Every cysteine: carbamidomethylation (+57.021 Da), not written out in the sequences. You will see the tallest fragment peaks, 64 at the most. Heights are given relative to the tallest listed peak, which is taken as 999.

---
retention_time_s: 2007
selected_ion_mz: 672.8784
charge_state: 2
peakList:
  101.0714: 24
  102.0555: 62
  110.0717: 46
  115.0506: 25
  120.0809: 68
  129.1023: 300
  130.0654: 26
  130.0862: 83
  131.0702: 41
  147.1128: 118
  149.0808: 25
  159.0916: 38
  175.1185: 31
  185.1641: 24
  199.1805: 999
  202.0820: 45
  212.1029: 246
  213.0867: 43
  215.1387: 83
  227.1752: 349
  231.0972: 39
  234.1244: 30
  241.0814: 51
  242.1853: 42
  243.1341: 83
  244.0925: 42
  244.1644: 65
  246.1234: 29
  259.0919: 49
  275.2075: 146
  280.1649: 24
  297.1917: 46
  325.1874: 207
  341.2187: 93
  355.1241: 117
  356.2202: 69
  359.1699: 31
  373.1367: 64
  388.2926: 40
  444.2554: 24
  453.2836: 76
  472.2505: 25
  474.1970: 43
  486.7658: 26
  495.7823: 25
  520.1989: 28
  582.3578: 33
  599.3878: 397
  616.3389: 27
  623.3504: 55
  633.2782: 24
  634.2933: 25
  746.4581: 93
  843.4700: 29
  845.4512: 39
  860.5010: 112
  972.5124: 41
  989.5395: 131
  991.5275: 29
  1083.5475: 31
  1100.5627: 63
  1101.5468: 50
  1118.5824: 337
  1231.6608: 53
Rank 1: IIEENFPNIKK
Assignment confidence: 50%
Not ruled out: IIEENFPNLKK (prob. 50%)
The sequence fits with Ile and with Leu.
Assignments for the leading candidate: 102.0555: immonium E, 120.0809: immonium F, 129.1023: y1-H2O, 130.0862: y1-NH3, 147.1128: y1, 199.1805: a2, 212.1029: internal PN, 215.1387: internal IE-CO, 227.1752: b2, 231.0972: internal EE-CO, 241.0814: internal EE-H2O, 242.1853: internal IK, 243.1341: internal IE, 244.0925: internal EN, 259.0919: internal EE, 275.2075: y2, 325.1874: internal PNI, 355.1241: internal EEN-H2O, 356.2202: b3, 359.1699: internal NFP, 373.1367: internal EEN, 388.2926: y3, 453.2836: internal PNIK, 486.7658: y8-NH3^2, 582.3578: y5-NH3, 599.3878: y5, 616.3389: y10^2, 746.4581: y6, 843.4700: y7-NH3, 860.5010: y7, 972.5124: y8-NH3, 989.5395: y8, 1100.5627: y9-H2O, 1101.5468: y9-NH3, 1118.5824: y9, 1231.6608: y10

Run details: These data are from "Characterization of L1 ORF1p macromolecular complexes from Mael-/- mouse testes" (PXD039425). In terms of species, the sample is from Mus musculus. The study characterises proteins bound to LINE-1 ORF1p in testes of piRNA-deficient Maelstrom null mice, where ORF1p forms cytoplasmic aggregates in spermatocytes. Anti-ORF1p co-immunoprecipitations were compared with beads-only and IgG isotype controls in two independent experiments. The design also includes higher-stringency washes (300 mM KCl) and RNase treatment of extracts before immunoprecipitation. Recorded for this sample: strain: C57BL/6; material: testis extract; genotype: Mael knockout; time: 3 months of age; treatment: anti-ORF1p immunoprecipitation; rnase treatment: RNase A, T1 and I. The protein sample was treated with trypsin for digestion. The spectra come from Q Exactive, and fragmentation was by HCD.